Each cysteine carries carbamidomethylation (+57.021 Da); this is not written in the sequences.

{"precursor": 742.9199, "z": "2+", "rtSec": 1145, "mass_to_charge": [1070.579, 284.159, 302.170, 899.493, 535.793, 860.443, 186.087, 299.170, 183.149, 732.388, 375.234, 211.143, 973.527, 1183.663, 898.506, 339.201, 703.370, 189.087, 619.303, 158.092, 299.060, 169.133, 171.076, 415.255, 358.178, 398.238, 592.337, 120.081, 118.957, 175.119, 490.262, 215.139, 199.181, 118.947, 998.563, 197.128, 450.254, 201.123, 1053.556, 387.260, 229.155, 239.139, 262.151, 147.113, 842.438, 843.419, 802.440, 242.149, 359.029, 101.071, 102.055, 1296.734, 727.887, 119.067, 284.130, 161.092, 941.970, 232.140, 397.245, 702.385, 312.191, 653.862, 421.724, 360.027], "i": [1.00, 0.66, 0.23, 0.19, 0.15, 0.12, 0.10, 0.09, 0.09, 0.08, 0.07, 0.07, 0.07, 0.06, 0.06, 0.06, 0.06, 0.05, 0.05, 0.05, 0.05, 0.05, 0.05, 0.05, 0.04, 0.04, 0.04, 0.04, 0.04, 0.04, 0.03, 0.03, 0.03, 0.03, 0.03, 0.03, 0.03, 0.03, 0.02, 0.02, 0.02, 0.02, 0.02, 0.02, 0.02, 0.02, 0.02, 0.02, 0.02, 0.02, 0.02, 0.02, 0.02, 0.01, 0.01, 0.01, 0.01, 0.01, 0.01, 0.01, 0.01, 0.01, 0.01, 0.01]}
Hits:
* STLLPLQIEDLSR (confidence 0.99)
Mods: none
Theoretical neutral mass: 1483.8246 Da
Precursor mass error: +0.4 ppm
Share of listed intensity explained: 75%
Cleavages seen: 11 of 12
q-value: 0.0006
Protein: Aspartate--tRNA ligase, cytoplasmic 1 (aspS1, Q75JQ1)
Protein positions: 190-202
Taxon: Dictyostelium discoideum
Observed mass: 1483.825 Da
Order not shown by the fragments: S1-T2
Fragment matches: imm(Q) (101.071), imm(E) (102.055), y1-NH3 (158.092), a2 (161.092), b2-H2O (171.076), y1 (175.119), LP-CO internal (183.149), b2 (189.087), TL-H2O internal (197.128), LS internal (201.123), LP internal (211.143), TL internal (215.139), LQ internal (242.149), y2 (262.151), b3-H2O (284.159), b3 (302.170), PLQ internal (339.201), y3 (375.234), a4 (387.260), b4-H2O (397.245), b4 (415.255), y7-H2O++ (421.724), y4 (490.262), y9++ (535.793), y10++ (592.337), y5 (619.303), y6 (732.388), y7-H2O (842.438), y7-NH3 (843.419), y7 (860.443), y8 (973.527), y9-NH3 (1053.556), y9 (1070.579), y10 (1183.663), y11 (1296.734)

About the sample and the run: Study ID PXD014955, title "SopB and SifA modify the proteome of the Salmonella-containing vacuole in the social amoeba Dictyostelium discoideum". Species listed for the study: Dictyostelium discoideum and Salmonella enterica subsp. enterica serovar Typhimurium str. 14028S. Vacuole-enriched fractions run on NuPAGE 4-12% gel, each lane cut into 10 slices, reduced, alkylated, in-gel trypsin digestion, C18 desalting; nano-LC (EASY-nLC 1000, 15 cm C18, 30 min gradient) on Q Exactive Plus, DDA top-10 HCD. Conditions of this sample: fraction: gel slice 4. Proteins were digested with trypsin. For these spectra the fragmentation method was HCD.